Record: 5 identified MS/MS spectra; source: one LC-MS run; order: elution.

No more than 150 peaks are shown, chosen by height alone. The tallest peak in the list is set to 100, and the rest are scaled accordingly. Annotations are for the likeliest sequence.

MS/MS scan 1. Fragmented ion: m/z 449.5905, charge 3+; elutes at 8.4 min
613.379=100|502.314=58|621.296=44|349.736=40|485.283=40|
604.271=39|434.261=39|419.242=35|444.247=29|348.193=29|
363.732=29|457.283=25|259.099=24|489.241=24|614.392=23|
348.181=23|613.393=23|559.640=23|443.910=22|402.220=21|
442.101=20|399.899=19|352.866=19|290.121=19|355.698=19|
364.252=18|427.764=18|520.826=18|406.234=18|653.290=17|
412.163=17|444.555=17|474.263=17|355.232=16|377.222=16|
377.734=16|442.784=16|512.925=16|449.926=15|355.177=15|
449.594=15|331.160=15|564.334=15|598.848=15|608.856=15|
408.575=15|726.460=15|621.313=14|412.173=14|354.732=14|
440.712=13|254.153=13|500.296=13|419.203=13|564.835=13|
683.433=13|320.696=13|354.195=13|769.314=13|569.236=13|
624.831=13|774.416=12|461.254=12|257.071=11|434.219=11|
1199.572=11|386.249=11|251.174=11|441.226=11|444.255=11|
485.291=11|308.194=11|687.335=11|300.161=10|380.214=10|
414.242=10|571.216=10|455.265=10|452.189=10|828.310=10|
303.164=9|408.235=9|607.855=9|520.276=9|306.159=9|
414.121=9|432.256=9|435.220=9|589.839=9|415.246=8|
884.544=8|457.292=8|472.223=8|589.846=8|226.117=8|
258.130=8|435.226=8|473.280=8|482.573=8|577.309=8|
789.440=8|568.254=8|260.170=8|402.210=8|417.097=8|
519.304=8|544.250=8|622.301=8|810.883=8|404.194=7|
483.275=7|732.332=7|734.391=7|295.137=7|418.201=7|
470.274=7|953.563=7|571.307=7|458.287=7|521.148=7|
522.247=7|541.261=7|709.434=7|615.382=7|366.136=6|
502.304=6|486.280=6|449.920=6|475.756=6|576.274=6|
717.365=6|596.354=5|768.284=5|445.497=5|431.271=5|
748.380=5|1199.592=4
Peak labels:
- 303.16: int. SKS
- 331.16: y3-NH3+
- 348.19: y3+
- 354.73: b7-H2O++
- 363.73: b7++
- 386.25: a4+
- 402.21: int. WSK
- 414.24: b4+
- 418.20: y4-NH3+
- 443.91: precursor-NH3+++
- 444.25: precursor-NH3+++ iso1
- 485.28: b5+
- 489.24: int. WSKS
- 500.30: b9++
- 564.33: b10++
- 564.84: b10++ iso1
- 596.35: b6-NH3+
- 598.85: b11-H2O++
- 604.27: y5-NH3+
- 607.86: b11++
- 613.38: b6+
- 621.30: y5+
- 622.30: y5+ iso1
- 709.43: b7-NH3+
- 717.37: y6-NH3+
- 726.46: b7+
- 734.39: y6+
Sequence: LRGSAKIWSKSN (confidence 0.99)

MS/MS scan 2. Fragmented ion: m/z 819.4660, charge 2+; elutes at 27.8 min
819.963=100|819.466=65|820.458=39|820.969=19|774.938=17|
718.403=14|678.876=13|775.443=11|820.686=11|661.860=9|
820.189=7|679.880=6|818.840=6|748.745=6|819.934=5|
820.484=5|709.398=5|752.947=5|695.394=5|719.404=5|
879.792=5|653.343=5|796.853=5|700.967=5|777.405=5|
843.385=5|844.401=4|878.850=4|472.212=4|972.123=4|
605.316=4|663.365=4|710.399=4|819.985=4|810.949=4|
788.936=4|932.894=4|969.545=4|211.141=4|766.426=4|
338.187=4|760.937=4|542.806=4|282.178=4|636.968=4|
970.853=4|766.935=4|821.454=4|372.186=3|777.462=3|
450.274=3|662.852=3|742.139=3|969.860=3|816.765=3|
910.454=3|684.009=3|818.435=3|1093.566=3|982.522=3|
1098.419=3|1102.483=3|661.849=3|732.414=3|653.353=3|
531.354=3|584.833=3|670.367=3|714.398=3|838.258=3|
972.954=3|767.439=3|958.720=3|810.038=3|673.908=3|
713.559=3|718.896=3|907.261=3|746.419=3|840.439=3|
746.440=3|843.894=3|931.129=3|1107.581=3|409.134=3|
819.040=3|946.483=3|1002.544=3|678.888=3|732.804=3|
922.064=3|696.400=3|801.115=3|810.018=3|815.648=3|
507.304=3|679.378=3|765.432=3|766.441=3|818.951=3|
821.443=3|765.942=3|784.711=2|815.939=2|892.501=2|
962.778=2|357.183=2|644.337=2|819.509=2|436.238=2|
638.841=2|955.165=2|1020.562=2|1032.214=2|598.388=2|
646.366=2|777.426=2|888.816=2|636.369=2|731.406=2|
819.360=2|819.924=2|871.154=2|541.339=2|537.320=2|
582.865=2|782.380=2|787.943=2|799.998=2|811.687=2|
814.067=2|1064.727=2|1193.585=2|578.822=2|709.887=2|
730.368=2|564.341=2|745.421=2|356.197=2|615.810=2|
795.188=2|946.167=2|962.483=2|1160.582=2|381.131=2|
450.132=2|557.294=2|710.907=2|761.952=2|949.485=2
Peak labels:
- 211.14: b2+
- 282.18: b3+
- 450.27: b5+
- 472.21: int. QQQS
- 531.35: y5+
- 542.81: y10-NH3++
- 636.37: b7+
- 653.34: b13-NH3++
- 661.86: b13++
- 670.37: y13-NH3++
- 678.88: y13++
- 679.38: y13++ iso1
- 709.40: b14-H2O++
- 709.89: b14-NH3++
- 714.40: y14++
- 718.40: b14++
- 746.42: b8-H2O+
- 746.44: y7+
- 766.43: b15-NH3++
- 766.94: b15-NH3++ iso1
- 767.44: b15-NH3++ iso2
- 774.94: b15++
- 775.44: b15++ iso1
- 810.95: precursor-NH3++
- 819.47: precursor++
- 892.50: b9+
- 1002.54: y9+
- 1020.56: b10+
- 1107.58: b11+
Sequence: LPAPASVQQQSKSLLA (confidence 0.99)

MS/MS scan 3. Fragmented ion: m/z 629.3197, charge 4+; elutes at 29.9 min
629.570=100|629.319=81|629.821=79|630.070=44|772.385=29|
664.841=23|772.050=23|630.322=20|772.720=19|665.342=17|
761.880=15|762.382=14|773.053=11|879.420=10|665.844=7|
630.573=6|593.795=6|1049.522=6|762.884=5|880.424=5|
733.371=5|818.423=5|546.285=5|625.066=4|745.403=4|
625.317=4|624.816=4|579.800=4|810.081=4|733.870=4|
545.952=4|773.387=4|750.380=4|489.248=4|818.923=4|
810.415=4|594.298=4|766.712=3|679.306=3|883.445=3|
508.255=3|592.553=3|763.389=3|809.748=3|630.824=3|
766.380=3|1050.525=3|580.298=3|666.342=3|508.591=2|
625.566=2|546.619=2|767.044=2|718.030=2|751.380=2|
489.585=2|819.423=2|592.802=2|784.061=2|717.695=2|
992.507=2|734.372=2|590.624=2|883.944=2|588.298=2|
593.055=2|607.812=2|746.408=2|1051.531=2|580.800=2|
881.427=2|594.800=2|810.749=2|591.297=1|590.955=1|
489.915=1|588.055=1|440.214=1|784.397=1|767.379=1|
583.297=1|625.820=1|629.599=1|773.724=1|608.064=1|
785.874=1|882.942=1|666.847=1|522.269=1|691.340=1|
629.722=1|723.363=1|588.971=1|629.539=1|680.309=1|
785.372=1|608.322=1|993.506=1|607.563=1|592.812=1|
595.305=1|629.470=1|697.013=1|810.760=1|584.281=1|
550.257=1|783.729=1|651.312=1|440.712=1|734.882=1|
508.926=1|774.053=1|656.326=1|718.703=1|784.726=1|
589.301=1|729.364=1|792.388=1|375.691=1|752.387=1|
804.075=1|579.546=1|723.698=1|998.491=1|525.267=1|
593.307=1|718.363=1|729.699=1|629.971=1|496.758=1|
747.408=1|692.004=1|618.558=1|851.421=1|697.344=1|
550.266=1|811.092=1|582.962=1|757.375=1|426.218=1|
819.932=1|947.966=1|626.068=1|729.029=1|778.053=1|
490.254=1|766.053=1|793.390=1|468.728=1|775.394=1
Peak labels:
- 375.69: b6++
- 440.21: b7++
- 440.71: b7++ iso1
- 489.25: y11+++
- 489.59: y11+++ iso1
- 489.92: y11+++ iso2
- 490.25: y11+++ iso3
- 496.76: b8++
- 508.26: y12+++
- 508.59: y12+++ iso1
- 508.93: y12+++ iso2
- 525.27: b9++
- 545.95: y13+++
- 546.29: y13+++ iso1
- 546.62: y13+++ iso2
- 550.27: int. YRTE
- 584.28: int. PRSQD
- 588.97: y14+++
- 589.30: y14+++ iso1
- 590.62: b15+++
- 590.96: b15+++ iso1
- 593.80: b10++
- 594.30: b10++ iso1
- 594.80: b10++ iso2
- 595.31: b10++ iso3
- 607.56: y19++++
- 607.81: y19++++ iso1
- 608.06: y19++++ iso2
- 624.82: precursor-H2O++++
- 625.07: precursor-NH3++++
- 625.32: precursor-NH3++++ iso1
- 625.57: precursor-NH3++++ iso2
- 625.82: precursor-NH3++++ iso3
- 629.32: precursor++++
- 629.57: precursor++++ iso1
- 629.82: precursor++++ iso2
- 630.07: precursor++++ iso3
- 656.33: y10-NH3++
- 664.84: y10++
- 665.34: y10++ iso1
- 665.84: y10++ iso2
- 666.34: y10++ iso3
- 697.01: b17+++
- 697.34: b17+++ iso1
- 717.70: y17+++
- 718.03: y17+++ iso1
- 718.36: y17+++ iso2
- 718.70: y17+++ iso3
- 733.37: y11++
- 733.87: y11++ iso1
- 734.37: y11++ iso2
- 745.40: y5+
- 746.41: y5+ iso1
- 747.41: y5+ iso2
- 750.38: b6+
- 751.38: b6+ iso1
- 752.39: b6+ iso2
- 761.88: y12++
- 762.38: y12++ iso1
- 762.88: y12++ iso2
- 763.39: y12++ iso3
- 772.05: y18+++
- 772.39: y18+++ iso1
- 772.72: y18+++ iso2
- 773.05: y18+++ iso3
- 783.73: b19+++
- 784.06: b19+++ iso1
- 784.40: b19+++ iso2
- 784.73: b19+++ iso3
- 809.75: y19+++
- 810.08: y19+++ iso1
- 810.42: y19+++ iso2
- 810.75: y19+++ iso3
- 818.42: y13++
- 818.92: y13++ iso1
- 819.42: y13++ iso2
- 819.93: y13++ iso3
- 851.42: a7+
- 879.42: b7+
- 880.42: b7+ iso1
- 881.43: b7+ iso2
- 882.94: y14++
- 992.51: b8+
- 993.51: b8+ iso1
- 1049.52: b9+
- 1050.53: b9+ iso1
- 1051.53: b9+ iso2
Sequence: SLYRTEELGHPRSQDYRLFF (confidence 0.99)

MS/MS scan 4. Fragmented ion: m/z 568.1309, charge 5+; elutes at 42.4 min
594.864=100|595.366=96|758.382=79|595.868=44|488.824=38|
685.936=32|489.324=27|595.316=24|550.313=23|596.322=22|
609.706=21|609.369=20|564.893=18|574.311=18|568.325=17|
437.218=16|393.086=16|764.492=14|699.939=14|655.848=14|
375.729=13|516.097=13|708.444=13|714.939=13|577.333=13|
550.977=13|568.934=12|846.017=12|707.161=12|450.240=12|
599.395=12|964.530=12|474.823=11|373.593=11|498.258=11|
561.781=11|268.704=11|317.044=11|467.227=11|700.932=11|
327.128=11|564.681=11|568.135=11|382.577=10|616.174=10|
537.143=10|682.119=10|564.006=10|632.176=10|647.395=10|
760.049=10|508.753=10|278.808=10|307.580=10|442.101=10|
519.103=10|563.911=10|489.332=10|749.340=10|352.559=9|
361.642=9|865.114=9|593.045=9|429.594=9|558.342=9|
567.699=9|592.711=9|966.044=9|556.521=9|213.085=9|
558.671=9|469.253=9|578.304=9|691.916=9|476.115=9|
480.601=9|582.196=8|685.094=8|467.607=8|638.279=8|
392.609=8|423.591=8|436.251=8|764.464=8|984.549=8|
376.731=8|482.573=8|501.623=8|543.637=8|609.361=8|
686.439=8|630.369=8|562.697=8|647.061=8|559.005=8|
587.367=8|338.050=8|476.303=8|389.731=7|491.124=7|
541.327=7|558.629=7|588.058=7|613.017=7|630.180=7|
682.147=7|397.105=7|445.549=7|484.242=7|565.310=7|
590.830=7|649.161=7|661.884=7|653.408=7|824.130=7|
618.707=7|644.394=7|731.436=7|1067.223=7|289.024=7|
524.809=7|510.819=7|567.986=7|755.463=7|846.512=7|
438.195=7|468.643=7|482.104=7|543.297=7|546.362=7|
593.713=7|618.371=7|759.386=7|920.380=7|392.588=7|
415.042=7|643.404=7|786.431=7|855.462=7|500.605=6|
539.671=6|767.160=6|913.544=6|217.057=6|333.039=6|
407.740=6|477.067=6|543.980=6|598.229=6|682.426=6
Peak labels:
- 488.82: b8++
- 489.32: b8++ iso1
- 550.31: y12+++
- 564.01: b14+++
- 565.31: y8-H2O++
- 574.31: y8++
- 578.30: y4-NH3+
- 594.86: b10++
- 595.32: y4+
- 595.37: b10++ iso1
- 595.87: b10++ iso2
- 596.32: int. LYYR
- 618.37: b15+++
- 618.71: b15+++ iso1
- 653.41: b5+
- 655.85: y9++
- 699.94: b12++
- 755.46: b13-NH3++
- 758.38: y5+
- 759.39: y5+ iso1
- 984.55: y7+
Sequence: QRVLRLPLPDPLKYYLLYYREK (confidence 0.90)

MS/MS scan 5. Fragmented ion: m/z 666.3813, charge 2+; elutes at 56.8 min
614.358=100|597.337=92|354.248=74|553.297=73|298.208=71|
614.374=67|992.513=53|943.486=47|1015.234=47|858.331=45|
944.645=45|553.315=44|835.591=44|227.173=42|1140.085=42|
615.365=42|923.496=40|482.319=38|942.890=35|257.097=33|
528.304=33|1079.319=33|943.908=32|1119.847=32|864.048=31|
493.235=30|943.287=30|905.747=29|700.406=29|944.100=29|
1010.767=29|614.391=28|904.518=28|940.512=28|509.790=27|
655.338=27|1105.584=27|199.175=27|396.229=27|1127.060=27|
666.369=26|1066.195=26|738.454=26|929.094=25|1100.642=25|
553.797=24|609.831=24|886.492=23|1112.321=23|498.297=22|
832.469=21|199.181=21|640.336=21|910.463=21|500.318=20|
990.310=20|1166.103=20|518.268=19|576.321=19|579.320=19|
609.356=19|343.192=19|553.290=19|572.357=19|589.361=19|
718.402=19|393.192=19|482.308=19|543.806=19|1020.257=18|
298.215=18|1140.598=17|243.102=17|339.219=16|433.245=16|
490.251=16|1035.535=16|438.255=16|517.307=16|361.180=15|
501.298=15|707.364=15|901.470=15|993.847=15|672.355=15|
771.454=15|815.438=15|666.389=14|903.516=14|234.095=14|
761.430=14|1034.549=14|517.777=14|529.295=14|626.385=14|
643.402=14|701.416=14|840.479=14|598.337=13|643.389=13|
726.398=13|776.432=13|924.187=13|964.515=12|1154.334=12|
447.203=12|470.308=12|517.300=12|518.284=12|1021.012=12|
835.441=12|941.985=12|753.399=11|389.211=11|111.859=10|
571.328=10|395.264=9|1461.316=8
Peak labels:
- 199.18: a2+
- 227.17: b2+
- 298.22: b3+
- 354.25: int. PKK
- 389.21: y3+
- 482.31: int. PKKQ
- 517.31: y4+
- 517.78: y9++
- 518.28: y9++ iso1
- 553.30: y10++
- 553.32: b6-H2O+
- 553.80: y10++ iso1
- 571.33: b6+
- 597.34: y5-NH3+
- 598.34: y5-NH3+ iso1
- 609.83: y11++
- 614.36: y5+
- 615.37: y5+ iso1
- 718.40: b7+
- 761.43: y6+
- 815.44: b8+
- 832.47: y7+
- 886.49: y8-NH3+
- 903.52: y8+
- 1034.55: y9+
- 1105.58: y10+
Sequence: LLAMAAFPKKQN (confidence 0.99)

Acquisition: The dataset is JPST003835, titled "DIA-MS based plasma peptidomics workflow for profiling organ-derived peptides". Sample origin: Mus musculus. Experimental condition: material: kidney; extract: endogenous peptide extract. The samples were not digested with a protease. Mass spectrometer: timsTOF HT.